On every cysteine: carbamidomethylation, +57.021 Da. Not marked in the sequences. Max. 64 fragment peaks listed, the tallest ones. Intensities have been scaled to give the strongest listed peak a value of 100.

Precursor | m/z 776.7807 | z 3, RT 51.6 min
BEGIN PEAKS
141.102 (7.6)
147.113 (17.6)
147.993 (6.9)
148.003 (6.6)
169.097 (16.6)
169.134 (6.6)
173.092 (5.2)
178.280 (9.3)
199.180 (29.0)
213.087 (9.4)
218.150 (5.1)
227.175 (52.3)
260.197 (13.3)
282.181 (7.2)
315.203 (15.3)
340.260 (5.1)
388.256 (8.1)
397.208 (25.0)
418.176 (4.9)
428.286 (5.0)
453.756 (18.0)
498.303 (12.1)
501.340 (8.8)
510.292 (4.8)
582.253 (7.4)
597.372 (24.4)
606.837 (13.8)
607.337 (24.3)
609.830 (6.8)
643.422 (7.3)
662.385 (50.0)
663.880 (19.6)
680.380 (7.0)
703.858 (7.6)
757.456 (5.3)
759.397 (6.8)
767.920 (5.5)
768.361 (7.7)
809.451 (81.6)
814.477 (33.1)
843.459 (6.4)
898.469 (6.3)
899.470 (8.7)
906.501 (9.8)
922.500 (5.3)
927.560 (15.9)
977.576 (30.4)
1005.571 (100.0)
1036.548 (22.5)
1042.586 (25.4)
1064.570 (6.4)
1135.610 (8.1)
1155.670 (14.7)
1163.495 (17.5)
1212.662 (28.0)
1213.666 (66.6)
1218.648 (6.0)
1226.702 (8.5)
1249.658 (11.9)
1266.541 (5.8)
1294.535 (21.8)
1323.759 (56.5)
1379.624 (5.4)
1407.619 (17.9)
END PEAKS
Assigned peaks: [(147.113, "y1 +K"), (260.197, "y2 +L"), (388.256, "y3 +Q"), (501.340, "y4 +L"), (315.203, "y5^2+ +Q"), (757.456, "y6 +Q"), (814.477, "y7 +G"), (927.560, "y8 +L"), (1042.586, "y9 +D"), (1155.670, "y10 +L"), (1226.702, "y11 +A"), (1323.759, "y12 +P"), (662.385, "y12^2+"), (498.303, "b4"), (597.372, "b5 +V"), (809.451, "b7 +PD"), (906.501, "b8 +P"), (453.756, "b8^2+"), (1005.571, "b9 +V"), (977.576, "a9"), (141.102, "int PA-28"), (169.097, "int PA"), (199.180, "int LI-28"), (213.087, "int PD"), (227.175, "int LI"), (282.181, "int PAL"), (397.208, "int PALD"), (510.292, "int PALDL")]
Peptide candidates: {"RLIDVPDPVPALDLGQQLQLK": "99%"}
Mods: none | Precursor error: -0.4 ppm | Explained intensity: 63% | Bonds covered: 16 of 20 | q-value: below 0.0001 | Source protein: Homeobox protein cut-like 1 (CUX1, P39880) | Protein positions: 84-104 | Organism: Homo sapiens | Measured neutral mass: 2327.320 Da

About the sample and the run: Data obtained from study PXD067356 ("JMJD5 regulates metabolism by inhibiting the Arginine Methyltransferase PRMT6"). Species in the dataset: Homo sapiens and Mus musculus. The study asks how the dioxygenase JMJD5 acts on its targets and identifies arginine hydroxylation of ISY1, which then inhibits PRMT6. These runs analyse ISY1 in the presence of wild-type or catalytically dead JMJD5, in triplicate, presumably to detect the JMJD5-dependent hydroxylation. Sample details: genotype: JMJD5 wild type. Peptides were produced with trypsin as the protease. Measured on Orbitrap Fusion Lumos (HCD).